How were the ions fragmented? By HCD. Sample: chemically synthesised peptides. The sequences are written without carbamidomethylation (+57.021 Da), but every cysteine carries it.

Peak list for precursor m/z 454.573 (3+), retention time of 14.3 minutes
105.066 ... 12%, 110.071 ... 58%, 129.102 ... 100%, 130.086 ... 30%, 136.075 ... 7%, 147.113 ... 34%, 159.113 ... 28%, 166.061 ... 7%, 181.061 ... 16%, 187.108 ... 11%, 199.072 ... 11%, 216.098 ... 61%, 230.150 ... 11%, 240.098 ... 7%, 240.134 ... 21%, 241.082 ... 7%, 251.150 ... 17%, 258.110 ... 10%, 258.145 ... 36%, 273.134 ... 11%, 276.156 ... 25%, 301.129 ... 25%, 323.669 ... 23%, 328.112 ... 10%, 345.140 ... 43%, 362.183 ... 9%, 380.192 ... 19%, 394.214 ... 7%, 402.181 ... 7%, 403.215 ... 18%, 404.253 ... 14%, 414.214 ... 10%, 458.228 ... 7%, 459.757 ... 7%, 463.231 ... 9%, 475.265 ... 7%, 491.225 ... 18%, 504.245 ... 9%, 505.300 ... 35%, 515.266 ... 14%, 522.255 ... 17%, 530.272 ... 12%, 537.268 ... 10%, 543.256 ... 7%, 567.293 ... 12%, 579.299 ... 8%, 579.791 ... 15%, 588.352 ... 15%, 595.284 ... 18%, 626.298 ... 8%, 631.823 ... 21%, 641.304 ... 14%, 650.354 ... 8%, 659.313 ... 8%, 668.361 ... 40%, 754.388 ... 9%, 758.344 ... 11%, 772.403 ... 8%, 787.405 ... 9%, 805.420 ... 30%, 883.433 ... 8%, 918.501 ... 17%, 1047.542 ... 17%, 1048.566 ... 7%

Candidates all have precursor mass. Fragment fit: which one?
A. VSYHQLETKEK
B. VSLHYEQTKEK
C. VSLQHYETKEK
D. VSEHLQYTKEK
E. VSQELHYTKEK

E

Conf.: very strong, 99%
What each peak is:
147.113  y1
276.156  y2
404.253  y3
505.300  y4
668.361  y5
805.420  y6
403.215  y6 2+
918.501  y7
459.757  y7 2+
1047.542  y8
631.823  y10 2+
187.108  b2
129.102  y1-H2O
130.086  y1-NH3
258.145  y2-H2O
650.354  y5-H2O
787.405  y6-H2O
579.299  y9-H2O 2+
579.791  y9-NH3 2+
159.113  a2
216.098  internal SQ
230.150  internal TK
240.098  internal QE-H2O
251.150  internal LH
258.110  internal QE
273.134  internal HY-CO
301.129  internal HY
345.140  internal SQE
362.183  internal ELH-H2O
380.192  internal ELH
402.181  internal HYT
414.214  internal LHY
458.228  internal SQEL
522.255  internal YTKE
530.272  internal HYTK
543.256  internal ELHY
110.071  H immonium
136.075  Y immonium